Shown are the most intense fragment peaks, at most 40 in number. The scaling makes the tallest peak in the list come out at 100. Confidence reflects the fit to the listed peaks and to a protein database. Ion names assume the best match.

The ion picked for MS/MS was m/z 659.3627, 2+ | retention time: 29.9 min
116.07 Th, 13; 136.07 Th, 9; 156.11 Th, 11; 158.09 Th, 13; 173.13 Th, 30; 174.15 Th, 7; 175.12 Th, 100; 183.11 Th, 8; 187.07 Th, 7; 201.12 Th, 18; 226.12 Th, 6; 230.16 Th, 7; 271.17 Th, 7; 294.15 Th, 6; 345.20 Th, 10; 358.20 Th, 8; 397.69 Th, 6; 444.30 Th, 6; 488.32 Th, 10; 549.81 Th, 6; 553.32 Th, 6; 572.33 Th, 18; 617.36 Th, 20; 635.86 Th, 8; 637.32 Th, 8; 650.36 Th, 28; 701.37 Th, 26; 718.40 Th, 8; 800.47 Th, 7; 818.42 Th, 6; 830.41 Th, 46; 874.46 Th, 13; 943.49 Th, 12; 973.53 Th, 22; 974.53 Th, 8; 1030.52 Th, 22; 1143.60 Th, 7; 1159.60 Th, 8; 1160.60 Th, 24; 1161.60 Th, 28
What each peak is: 175.12 (y1), 488.32 (y4), 617.36 (y5), 874.46 (y7), 973.53 (y8), 345.20 (b1), 572.33 (b3), 701.37 (b4), 830.41 (b5), 943.49 (b6), 1030.52 (b7), 1143.60 (b8), 158.09 (y1-NH3), 358.20 (y3-NH3), 650.36 (prec-H2O++), 173.13 (LS-CO internal), 183.11 (LS-H2O internal), 201.12 (LS internal)
Candidate: [TMT6plex]-DVQEELSLR
Certainty: very high, 99%
Modifications: a TMT 6/10/11-plex tag on the N-terminus
Theoretical neutral mass: 1316.7139 Da
Precursor mass error: -2.3 ppm
Share of listed intensity explained: 67%
Bond coverage: 8 of 8
Neutral mass: 1316.711 Da
Order not shown by the fragments: none

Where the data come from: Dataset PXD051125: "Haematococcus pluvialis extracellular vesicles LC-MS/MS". The study profiles the proteins of extracellular vesicles isolated from the culture medium of the microalga Haematococcus pluvialis at three growth stages (green vegetative motile, green nonmotile, red nonmotile cyst), grown under high light and sodium acetate stress. Two biological replicates per stage were TMT-labelled, pooled, and fractionated by HPLC before LC-MS/MS. EVs isolated from culture medium; proteins extracted with an exosome protein kit, reduced with DTT, alkylated with iodoacetamide, trypsin digested, C18 desalted, TMT labelled, HPLC fractionated, LC-MS/MS, MaxQuant. Sample conditions: organism: Haematococcus pluvialis; material: extracellular vesicles from culture medium; treatment: high light (350 µmol/m2/s) and sodium acetate (45 mM) stress; extract: exosome protein extraction kit, tryptic peptides; method: TMT labelling, HPLC fractionation, LC-MS/MS. The proteins had been digested by trypsin.